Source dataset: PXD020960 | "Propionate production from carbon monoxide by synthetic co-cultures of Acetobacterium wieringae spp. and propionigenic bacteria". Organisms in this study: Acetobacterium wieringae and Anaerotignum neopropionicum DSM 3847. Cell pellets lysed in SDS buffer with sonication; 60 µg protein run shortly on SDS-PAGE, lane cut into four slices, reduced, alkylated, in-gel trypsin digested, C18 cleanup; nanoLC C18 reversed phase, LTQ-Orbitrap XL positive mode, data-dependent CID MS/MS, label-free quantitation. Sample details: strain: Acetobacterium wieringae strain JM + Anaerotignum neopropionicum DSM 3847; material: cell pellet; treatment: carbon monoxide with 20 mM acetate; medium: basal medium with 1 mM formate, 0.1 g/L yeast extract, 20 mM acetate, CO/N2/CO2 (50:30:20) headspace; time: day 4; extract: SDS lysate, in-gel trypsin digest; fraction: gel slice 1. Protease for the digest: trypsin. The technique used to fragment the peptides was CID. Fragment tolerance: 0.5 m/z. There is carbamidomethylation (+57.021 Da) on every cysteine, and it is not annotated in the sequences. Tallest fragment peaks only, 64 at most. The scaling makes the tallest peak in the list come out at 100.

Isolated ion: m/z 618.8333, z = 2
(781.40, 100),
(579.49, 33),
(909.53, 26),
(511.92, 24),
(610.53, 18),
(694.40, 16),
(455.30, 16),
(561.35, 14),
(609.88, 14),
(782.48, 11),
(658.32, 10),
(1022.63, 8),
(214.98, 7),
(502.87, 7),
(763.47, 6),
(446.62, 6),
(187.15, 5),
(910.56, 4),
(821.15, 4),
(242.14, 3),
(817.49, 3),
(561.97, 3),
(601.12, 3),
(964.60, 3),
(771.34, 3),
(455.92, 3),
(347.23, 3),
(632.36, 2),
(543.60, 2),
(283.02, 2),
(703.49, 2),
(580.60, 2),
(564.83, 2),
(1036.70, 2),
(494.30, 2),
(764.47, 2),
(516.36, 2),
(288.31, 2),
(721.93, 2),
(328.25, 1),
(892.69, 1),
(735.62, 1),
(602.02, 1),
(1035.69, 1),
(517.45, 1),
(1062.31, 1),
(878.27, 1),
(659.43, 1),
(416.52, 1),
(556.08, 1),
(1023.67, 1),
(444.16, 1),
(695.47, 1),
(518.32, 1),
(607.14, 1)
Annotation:
m/z 579.49: y4
m/z 694.40: y5
m/z 781.40: y6
m/z 909.53: y7
m/z 455.30: y7²⁺
m/z 1022.63: y8
m/z 511.92: y8²⁺
m/z 214.98: b2
m/z 658.32: b6
m/z 763.47: y6-H2O
m/z 502.87: y8-H2O²⁺
m/z 187.15: a2
m/z 561.35: y4-H2O or y9²⁺
m/z 609.88: precursor-H2O²⁺
m/z 580.60: y4 13C
m/z 659.43: b6 13C
m/z 695.47: y5 13C
m/z 782.48: y6 13C
m/z 910.56: y7 13C
m/z 1023.67: y8 13C
Leading candidate: DVLKSDYQIR
Posterior probability: 99%
PTMs: none
Formula: C54H89N15O18
Theoretical neutral mass: 1235.6510 Da
Intensity explained: 78%
Bond coverage: 5 of 9
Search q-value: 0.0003
Observed mass: 1235.652 Da